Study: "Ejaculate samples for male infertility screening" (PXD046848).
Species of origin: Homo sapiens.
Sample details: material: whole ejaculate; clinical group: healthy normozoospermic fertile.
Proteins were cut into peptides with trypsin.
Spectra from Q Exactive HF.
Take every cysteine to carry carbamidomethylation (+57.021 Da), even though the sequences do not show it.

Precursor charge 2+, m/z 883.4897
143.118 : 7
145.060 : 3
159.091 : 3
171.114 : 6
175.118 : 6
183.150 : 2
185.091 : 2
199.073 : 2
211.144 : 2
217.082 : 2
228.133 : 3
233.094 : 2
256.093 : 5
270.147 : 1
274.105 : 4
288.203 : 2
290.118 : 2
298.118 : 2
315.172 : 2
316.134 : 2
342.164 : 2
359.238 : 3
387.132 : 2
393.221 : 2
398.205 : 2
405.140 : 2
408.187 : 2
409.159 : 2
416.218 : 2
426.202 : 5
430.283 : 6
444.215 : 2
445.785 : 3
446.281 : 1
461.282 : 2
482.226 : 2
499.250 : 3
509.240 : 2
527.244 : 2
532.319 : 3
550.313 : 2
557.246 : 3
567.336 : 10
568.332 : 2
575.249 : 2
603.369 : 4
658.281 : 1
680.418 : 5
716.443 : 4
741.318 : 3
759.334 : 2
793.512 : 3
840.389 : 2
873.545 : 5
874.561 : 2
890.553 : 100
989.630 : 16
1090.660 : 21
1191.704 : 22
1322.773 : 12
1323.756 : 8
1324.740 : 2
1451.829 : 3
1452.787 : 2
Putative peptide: GLGSEMTTVPLLHAAIR (0.99)
Calculated mass: 1764.9556 Da | Precursor mass error: +5.2 ppm | Intensity explained: 79% | Cleavages seen: 15 of 16 | Organism: Homo sapiens | Observed mass: 1764.965 Da
Interpreted peaks:
| m/z | ion |
|---|---|
| 143.118 | a2 |
| 145.060 | int GS |
| 171.114 | b2 |
| 175.118 | y1 |
| 183.150 | int PL-CO |
| 199.073 | int SE-H2O |
| 211.144 | int PL |
| 217.082 | int SE |
| 228.133 | b3 |
| 233.094 | int MT |
| 256.093 | int GSE-H2O |
| 274.105 | int GSE |
| 288.203 | y2 |
| 315.172 | b4 |
| 359.238 | y3 |
| 426.202 | b5-H2O |
| 430.283 | y4 |
| 444.215 | b5 |
| 445.785 | y8++ |
| 550.313 | y5-NH3 |
| 557.246 | b6-H2O |
| 567.336 | y5 |
| 575.249 | b6 |
| 658.281 | b7-H2O |
| 680.418 | y6 |
| 759.334 | b8-H2O |
| 793.512 | y7 |
| 873.545 | y8-NH3 |
| 890.553 | y8 |
| 989.630 | y9 |
| 1090.660 | y10 |
| 1191.704 | y11 |
| 1322.773 | y12 |
| 1451.829 | y13 |